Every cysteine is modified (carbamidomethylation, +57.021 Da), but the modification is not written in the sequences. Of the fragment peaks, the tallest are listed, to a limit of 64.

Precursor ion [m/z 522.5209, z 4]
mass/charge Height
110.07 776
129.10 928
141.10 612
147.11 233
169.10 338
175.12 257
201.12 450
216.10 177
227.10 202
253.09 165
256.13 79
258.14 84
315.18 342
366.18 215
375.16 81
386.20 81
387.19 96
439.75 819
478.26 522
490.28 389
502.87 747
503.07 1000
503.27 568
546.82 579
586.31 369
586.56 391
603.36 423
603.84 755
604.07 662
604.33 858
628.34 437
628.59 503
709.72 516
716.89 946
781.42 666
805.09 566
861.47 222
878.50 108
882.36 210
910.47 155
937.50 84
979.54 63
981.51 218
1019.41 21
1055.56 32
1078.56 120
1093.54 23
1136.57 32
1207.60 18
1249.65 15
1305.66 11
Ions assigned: 147.11 -> y1 +K, 315.18 -> y5^2, 979.54 -> y8 +GRH, 490.28 -> y8^2, 546.82 -> y9^2 +I, 603.36 -> y10^2 +L, 366.18 -> b3 +DLH, 882.36 -> b8, 129.10 -> y1-18, 258.14 -> y2-18, 386.20 -> y3-18, 387.19 -> y3-17, 375.16 -> b7-18^2, 201.12 -> a2, 110.07 -> H immonium
Sequence: DLHDANTDLIGRHPKQEK
Confidence in the match: 0.90
Elemental formula: C88H143N29O30; Calculated mass: 2086.0556 Da; Mass error: -0.5 ppm; Source protein: Monocarboxylate transporter 1 (SLC16A1, P53985); Residues: 225-242; Measured neutral mass: 2086.054 Da

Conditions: The sample originates from Homo sapiens. Proteins were cut into peptides with trypsin. Precursor fragmentation: HCD.